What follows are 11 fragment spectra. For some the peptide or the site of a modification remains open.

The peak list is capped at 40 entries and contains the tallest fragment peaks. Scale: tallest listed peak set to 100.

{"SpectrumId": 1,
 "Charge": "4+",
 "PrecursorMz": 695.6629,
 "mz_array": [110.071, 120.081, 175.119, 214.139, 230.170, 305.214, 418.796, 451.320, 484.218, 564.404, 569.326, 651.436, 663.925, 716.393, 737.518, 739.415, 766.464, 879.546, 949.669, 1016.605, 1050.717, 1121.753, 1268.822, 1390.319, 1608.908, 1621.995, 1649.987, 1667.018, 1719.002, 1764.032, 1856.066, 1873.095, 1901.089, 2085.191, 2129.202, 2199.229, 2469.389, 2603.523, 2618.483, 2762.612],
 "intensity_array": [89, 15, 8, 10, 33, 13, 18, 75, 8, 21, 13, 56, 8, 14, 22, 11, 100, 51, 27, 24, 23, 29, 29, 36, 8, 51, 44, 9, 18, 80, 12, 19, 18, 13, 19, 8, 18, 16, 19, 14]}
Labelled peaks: 110.07 imm(H), 120.08 imm(F), 305.21 cleaved tag, 418.80 b2 2+, 451.32 y1, 564.40 y2, 651.44 y3, 737.52 b1, 739.42 b15 3+, 766.46 y4, 879.55 y5, 949.67 b3, 1016.61 y6, 1050.72 b4, 1121.75 b5, 1268.82 b6, 1390.32 prec 2+, 1622.00 a10, 1649.99 b10, 1764.03 b11, 1873.10 a12, 1901.09 b12, 2129.20 b14
Leading candidate: (tmtpro)-K(tmtpro)VITAFND(-h2o)GLNHLDSLK(tmtpro) [85%]
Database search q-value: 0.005

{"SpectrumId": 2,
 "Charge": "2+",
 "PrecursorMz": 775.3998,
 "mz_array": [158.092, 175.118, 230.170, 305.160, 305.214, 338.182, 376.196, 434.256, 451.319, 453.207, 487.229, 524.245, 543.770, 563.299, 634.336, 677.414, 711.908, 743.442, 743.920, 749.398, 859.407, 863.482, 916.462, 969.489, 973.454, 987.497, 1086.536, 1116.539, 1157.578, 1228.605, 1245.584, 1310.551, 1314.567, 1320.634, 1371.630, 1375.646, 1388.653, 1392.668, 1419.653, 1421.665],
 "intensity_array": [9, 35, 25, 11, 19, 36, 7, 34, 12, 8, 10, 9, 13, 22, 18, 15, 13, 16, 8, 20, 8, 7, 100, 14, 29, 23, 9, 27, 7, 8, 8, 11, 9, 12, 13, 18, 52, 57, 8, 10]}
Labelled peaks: 158.09 y1-NH3, 175.12 y1, 305.16 y2-NH3, 305.21 cleaved tag, 376.20 y3-NH3, 434.26 b1, 453.21 int(E(-h2o)NNL), 563.30 b2, 634.34 b3, 859.41 b5, 916.46 y8, 969.49 y9-H2O, 973.45 b6, 987.50 y9, 1086.54 b7, 1116.54 y10, 1157.58 b8, 1228.61 b9
Leading candidate: (tmtpro)-EEAE(-h2o)NNLAAFR [85%]
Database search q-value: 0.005 | Source protein: Desmin (Des, P31001)

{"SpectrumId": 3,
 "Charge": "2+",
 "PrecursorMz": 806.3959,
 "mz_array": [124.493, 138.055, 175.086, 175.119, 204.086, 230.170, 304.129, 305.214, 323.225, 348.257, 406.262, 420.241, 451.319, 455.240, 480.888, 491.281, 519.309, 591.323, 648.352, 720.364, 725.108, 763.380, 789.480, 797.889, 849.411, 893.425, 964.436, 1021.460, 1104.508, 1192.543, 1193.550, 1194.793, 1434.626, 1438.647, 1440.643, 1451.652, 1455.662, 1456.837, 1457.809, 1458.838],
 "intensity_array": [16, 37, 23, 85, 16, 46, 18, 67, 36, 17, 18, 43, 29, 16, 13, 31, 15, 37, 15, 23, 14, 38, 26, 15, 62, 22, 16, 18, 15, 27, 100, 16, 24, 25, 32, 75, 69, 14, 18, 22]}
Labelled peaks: 175.12 y1, 305.21 cleaved tag, 420.24 b1, 519.31 b2, 591.32 y4, 648.35 b3, 720.36 y5, 763.38 b4, 797.89 prec-NH3 2+, 849.41 y6, 964.44 y7, 1021.46 b6, 1104.51 b7-H2O, 1192.54 y9
Leading candidate: (tmtpro)-DVEDEETW(ox)IR [75%]

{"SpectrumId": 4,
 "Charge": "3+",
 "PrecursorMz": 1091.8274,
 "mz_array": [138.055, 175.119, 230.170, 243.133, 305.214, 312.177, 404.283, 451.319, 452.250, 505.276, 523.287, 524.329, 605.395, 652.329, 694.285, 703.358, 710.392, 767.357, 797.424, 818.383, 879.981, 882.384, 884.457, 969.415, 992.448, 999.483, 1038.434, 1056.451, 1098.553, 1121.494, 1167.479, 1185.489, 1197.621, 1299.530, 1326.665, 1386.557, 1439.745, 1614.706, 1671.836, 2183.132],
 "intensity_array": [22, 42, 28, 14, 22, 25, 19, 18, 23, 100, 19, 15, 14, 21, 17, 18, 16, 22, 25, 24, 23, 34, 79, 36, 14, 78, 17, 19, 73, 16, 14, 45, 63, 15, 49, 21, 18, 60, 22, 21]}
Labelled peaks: 175.12 y1, 243.13 int(LE), 305.21 cleaved tag, 312.18 y2, 452.25 b1, 505.28 b2-H2O, 523.29 b2, 524.33 y4, 652.33 b3, 703.36 b4-CH4SO, 710.39 y6, 767.36 b4, 797.42 y7, 818.38 b5-CH4SO, 882.38 b5, 884.46 y8, 969.42 b6, 992.45 b7-CH4SO, 999.48 y9, 1038.43 b7-H2O, 1056.45 b7, 1098.55 y10, 1121.49 b8-CH4SO, 1167.48 b8-H2O, 1185.49 b8, 1197.62 y11, 1299.53 b9, 1326.67 y12, 1386.56 b10, 1439.75 y13
Leading candidate: (tmtpro)-M(ox)AEDDSSENSSESGSLEVVDSSGEVIHR as its M+1 isotope [99%]
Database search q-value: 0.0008 | Source protein: Kinesin-like protein KIF13A (Kif13a, Q9EQW7)

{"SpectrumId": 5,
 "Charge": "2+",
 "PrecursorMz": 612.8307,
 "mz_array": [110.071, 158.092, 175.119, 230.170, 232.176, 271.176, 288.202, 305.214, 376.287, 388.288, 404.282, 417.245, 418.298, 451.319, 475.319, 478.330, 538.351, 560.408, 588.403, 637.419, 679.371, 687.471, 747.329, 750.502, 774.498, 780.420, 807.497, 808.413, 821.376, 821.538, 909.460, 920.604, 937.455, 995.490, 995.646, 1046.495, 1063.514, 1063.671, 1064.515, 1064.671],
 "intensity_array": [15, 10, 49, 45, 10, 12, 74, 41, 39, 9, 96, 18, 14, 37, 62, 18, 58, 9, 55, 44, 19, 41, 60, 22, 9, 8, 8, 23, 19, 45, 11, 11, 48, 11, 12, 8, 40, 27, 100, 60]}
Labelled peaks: 158.09 y1-NH3, 175.12 y1, 271.18 y2-NH3, 288.20 y2, 305.21 cleaved tag, 376.29 a1, 404.28 b1, 417.25 y3, 679.37 b3, 747.33 y5-NH3, 780.42 a4, 808.41 b4, 821.38 y6, 909.46 a5, 937.46 b5
Leading candidate: (tmtpro)-VGW(diox)EELR [90%]
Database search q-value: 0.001 | Source protein: Reticulocalbin-3 (Rcn3, Q8BH97)

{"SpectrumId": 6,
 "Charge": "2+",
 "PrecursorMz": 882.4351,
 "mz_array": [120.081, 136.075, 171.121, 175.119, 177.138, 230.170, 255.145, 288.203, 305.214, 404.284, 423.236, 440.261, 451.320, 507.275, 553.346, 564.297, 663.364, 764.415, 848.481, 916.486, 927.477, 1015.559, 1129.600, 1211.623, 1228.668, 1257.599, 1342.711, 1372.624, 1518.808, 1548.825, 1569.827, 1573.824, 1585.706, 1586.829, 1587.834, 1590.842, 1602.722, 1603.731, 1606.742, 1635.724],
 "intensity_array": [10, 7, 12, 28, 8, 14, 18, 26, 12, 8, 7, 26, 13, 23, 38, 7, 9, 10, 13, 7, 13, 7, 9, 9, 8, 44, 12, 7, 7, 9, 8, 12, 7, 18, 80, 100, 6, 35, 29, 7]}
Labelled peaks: 136.08 imm(Y), 175.12 y1, 288.20 y2, 305.21 cleaved tag, 507.28 b2, 564.30 b3, 663.36 b4, 764.42 b5, 927.48 b6, 1257.60 y11, 1372.62 y12
Leading candidate: [+304.2071]-SDGVTYLSAC[+45.9877]ELR [90%]
Source protein: Agrin (Agrn, A2ASQ1)

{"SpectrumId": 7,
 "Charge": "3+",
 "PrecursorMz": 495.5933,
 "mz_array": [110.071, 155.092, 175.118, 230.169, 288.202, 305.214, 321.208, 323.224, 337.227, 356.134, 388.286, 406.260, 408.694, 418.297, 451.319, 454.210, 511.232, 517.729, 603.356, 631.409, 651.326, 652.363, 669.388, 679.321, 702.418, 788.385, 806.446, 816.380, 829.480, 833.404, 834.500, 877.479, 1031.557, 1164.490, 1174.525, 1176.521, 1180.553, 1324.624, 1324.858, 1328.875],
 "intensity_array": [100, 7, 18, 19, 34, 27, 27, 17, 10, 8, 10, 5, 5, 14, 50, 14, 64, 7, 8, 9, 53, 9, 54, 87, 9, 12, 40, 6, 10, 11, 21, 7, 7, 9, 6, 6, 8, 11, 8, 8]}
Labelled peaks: 110.07 imm(H), 305.21 cleaved tag, 356.13 int(HW[+31.9898]), 408.69 b5 2+, 451.32 y1, 454.21 b1, 511.23 b2, 517.73 b6 2+, 651.33 a4, 652.36 y2-NH3, 669.39 y2, 679.32 b4, 788.39 a5, 806.45 y3, 816.38 b5, 877.48 y4, 1031.56 y6
Leading candidate: [+304.2071]-C[+45.9877]GPAHW[+31.9898]K[+304.2071] [40%]

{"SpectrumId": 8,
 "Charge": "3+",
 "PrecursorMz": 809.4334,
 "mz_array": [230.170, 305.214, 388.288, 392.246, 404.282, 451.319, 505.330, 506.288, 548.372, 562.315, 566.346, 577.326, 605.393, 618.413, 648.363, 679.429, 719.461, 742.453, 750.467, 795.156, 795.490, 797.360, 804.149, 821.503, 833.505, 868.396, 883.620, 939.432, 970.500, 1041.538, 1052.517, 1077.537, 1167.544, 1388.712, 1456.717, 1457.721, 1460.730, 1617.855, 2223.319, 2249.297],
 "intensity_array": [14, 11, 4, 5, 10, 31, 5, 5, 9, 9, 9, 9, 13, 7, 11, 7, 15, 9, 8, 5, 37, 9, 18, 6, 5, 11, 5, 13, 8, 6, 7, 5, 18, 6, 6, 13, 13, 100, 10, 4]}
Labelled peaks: 305.21 cleaved tag, 451.32 y1, 548.37 y2, 562.32 b3, 605.39 y3, 742.45 y4, 1077.54 b8
Leading candidate: (tmtpro)-GAEPTTSEFTVLM(ox)HGPK(tmtpro) [90%]
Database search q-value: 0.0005 | Source protein: Sarcalumenin (Srl, Q7TQ48)

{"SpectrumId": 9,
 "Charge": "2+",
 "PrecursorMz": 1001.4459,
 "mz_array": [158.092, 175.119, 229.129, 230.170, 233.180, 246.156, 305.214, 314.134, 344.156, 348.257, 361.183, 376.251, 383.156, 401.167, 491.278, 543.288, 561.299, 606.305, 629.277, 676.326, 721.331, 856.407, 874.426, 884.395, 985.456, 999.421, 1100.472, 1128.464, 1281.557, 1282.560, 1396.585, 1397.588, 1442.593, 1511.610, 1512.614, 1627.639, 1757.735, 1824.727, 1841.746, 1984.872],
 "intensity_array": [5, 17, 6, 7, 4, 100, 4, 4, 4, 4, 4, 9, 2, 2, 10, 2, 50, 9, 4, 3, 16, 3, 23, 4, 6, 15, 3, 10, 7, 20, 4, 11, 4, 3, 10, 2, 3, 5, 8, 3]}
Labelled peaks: 158.09 y1-NH3, 175.12 y1, 229.13 y2-NH3, 246.16 y2, 305.21 cleaved tag, 314.13 int(PTD), 344.16 y3-NH3, 348.26 a1, 361.18 y3, 376.25 b1, 401.17 int(PTDS), 491.28 b2, 543.29 y5-H2O, 561.30 y5, 606.31 b3, 629.28 int(PTDSLD), 676.33 y6, 721.33 b4, 874.43 y8, 884.40 b5, 985.46 y9-H2O, 999.42 b6, 1100.47 a7, 1128.46 b7, 1281.56 y11, 1396.59 y12, 1511.61 y13
Leading candidate: (tmtpro)-ADDDYDEPTDSLDAR [99%]
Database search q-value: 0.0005 | Source protein: Fibrinogen beta chain (Fgb, Q8K0E8)

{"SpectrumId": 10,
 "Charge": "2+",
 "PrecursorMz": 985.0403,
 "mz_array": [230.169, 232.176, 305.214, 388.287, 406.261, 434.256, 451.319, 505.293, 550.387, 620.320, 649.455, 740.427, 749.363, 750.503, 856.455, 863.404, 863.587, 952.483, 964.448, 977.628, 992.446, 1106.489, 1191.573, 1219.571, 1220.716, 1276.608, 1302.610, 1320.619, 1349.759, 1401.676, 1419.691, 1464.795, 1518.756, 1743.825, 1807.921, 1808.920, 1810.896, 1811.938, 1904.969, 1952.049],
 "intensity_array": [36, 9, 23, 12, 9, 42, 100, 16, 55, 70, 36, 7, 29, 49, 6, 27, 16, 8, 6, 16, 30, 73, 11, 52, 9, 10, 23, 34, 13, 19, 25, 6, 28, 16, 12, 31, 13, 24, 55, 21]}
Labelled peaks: 305.21 cleaved tag, 406.26 a1, 434.26 b1, 451.32 y1, 505.29 b2, 550.39 y2, 620.32 b3, 649.46 y3, 749.36 b4, 750.50 y4, 863.40 b5, 863.59 y5, 964.45 a6, 977.63 y6, 992.45 b6, 1106.49 b7, 1191.57 a8, 1219.57 b8, 1220.72 y8, 1302.61 b9-H2O, 1320.62 b9, 1349.76 y9, 1401.68 b10-H2O, 1419.69 b10, 1464.80 y10, 1518.76 b11
Leading candidate: (tmtpro)-EADENENITVVK(tmtpro) [99%]
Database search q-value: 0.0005 | Source protein: MICOS complex subunit Mic19 (Chchd3, Q9CRB9)

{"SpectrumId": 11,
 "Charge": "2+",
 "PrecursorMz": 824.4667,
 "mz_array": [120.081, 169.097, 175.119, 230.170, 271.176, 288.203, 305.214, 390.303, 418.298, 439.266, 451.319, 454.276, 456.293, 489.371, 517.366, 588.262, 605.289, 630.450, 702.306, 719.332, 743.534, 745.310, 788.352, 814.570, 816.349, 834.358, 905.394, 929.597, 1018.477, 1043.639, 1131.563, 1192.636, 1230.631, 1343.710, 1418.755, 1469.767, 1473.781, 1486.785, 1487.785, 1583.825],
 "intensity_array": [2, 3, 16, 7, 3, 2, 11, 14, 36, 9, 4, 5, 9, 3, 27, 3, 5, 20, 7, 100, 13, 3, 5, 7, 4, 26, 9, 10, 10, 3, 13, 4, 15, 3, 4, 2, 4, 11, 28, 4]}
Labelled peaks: 169.10 int(PA), 175.12 y1, 271.18 y2-NH3, 288.20 y2, 305.21 cleaved tag, 390.30 a1, 418.30 b1, 439.27 y4-NH3, 456.29 y4, 489.37 a2, 517.37 b2, 588.26 y5-NH3, 605.29 y5, 630.45 b3, 702.31 y6-NH3, 719.33 y6, 743.53 b4, 814.57 b5, 834.36 y7, 905.39 y8, 929.60 b6, 1018.48 y9, 1043.64 b7, 1131.56 y10, 1192.64 b8, 1230.63 y11, 1343.71 b10-NH3
Leading candidate: [+304.2071]-LVILAN[+0.9840]NC[+45.9877]PALR [90%]
Source protein: Large ribosomal subunit protein eL30 (Rpl30, P62889)

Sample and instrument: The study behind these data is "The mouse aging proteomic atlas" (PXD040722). The sample comes from Mus musculus. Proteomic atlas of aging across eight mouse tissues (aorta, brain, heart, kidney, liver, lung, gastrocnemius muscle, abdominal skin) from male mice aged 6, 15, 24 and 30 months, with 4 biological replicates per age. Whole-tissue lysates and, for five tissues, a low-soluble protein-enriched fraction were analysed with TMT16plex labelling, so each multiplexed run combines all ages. Proteolysis: trypsin. Instrument | Orbitrap Fusion Lumos.